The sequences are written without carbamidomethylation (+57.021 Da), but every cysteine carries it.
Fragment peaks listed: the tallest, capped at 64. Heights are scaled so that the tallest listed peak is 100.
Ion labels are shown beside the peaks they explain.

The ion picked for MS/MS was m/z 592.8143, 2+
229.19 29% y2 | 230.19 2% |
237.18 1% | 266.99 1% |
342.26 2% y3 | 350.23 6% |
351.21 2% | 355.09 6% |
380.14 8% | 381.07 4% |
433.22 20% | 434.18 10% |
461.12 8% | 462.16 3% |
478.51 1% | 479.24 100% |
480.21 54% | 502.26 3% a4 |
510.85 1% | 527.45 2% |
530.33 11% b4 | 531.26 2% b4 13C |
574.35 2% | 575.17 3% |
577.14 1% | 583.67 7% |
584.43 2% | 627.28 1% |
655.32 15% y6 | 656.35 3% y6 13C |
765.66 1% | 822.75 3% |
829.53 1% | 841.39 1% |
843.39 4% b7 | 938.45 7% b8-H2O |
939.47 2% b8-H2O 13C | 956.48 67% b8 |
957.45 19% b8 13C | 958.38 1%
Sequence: LTEWPDTIPL (prob. 99%)
PTMs: none; Calculated monoisotopic mass: 1183.6125 Da; Matched intensity: 39%; Bonds covered: 3 of 9; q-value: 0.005; From protein: Prostaglandin reductase 1 (PTGR1, Q14914); Location: 106-115; Organism: Homo sapiens; Neutral mass: 1183.614 Da; Order not shown by the fragments: L1-W4, P5-T7, P9-L10

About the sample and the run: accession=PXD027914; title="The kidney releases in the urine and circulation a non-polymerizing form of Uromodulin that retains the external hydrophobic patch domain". The sample was taken from Homo sapiens. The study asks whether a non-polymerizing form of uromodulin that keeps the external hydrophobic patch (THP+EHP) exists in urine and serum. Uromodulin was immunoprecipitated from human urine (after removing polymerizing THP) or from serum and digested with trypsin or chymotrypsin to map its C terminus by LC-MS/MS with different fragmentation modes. Sample conditions: method: Orbitrap Fusion Lumos, chymotrypsin digest, CID. For digestion, chymotrypsin was used. Fragmentation by CID. Fragment masses are of low resolution, good to about 0.5 m/z.